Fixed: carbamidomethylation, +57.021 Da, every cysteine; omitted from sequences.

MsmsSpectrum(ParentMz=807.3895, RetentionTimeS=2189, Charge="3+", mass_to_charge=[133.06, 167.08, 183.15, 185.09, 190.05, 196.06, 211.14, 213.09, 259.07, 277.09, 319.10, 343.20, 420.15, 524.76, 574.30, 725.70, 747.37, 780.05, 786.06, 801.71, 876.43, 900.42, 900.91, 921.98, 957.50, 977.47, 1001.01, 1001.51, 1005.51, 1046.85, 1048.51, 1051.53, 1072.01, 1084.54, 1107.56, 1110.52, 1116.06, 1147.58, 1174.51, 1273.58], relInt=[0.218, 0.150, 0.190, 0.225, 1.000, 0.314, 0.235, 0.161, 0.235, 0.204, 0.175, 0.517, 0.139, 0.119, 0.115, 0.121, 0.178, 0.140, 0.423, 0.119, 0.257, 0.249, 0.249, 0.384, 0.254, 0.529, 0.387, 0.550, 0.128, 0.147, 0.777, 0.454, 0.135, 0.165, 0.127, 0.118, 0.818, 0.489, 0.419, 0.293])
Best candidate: [Acetyl]-M[Oxidation]ETSAPRAGSQVVATTARHSAAY, 0.99
Mods: acetylation on the N-terminus and oxidation on M1 | Error: -3.4 ppm | Intensity explained: 69% | Protein's organism: Homo sapiens | Order not fixed by the main ion series: P6-Q11, T16-H19, S20-A21, A22-Y23
Peak assignments:
876.43  y8
977.47  y9
1048.51  y10
524.76  y10(2+)
1147.58  y11
574.30  y11(2+)
921.98  y18(2+)
957.50  y19(2+)
1001.01  y20(2+)
1051.53  y21(2+)
1116.06  y22(2+)
190.05  b1
319.10  b2
420.15  b3
1174.51  b11
1273.58  b12
1005.51  b19(2+)
1084.54  b21(2+)
1107.56  y22-17(2+)
1110.52  b11-64
786.06  p-64(3+)
801.71  p-17(3+)
1001.51  y20(2+) 13C

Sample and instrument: The sample comes from Homo sapiens. Tandem mass spectra were obtained by HCD.